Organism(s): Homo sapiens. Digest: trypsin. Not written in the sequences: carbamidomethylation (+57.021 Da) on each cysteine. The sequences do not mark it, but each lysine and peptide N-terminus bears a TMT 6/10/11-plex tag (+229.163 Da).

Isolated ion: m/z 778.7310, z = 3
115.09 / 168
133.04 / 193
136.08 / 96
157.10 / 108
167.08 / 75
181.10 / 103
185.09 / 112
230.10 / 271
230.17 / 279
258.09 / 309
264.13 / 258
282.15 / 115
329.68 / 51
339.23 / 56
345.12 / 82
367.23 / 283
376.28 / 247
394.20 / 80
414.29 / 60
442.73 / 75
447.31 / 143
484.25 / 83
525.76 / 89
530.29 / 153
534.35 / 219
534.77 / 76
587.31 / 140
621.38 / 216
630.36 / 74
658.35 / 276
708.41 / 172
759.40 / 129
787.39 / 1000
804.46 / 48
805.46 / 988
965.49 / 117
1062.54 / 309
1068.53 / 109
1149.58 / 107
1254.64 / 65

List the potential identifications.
{"HYGAEPTTVSPCPSSSAK": "99%"}

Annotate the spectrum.
376.28 y1 +K; 447.31 y2 +A; 534.35 y3 +S; 621.38 y4 +S; 708.41 y5 +S; 805.46 y6 +P; 965.49 y7 +C; 1062.54 y8 +P; 1149.58 y9 +S; 367.23 b1 +H; 530.29 b2 +Y; 587.31 b3 +G; 658.35 b4 +A; 329.68 b4(2+); 787.39 b5 +E; 394.20 b5(2+); 442.73 b6(2+) +P; 484.25 b7-18(2+); 1068.53 b8-18; 534.77 b8-18(2+); 1254.64 b10-18; 339.23 a1; 630.36 a4; 759.40 a5; 157.10 internal SP-28; 167.08 internal SP-18; 185.09 internal SP; 230.10 internal PC-28; 258.09 internal PC; 345.12 internal SPC; 133.04 imm. C(cam); 136.08 imm. Y; 230.17 cleaved tag

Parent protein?
Tyrosine-protein kinase Yes (YES1, P07947), residues 31 to 48.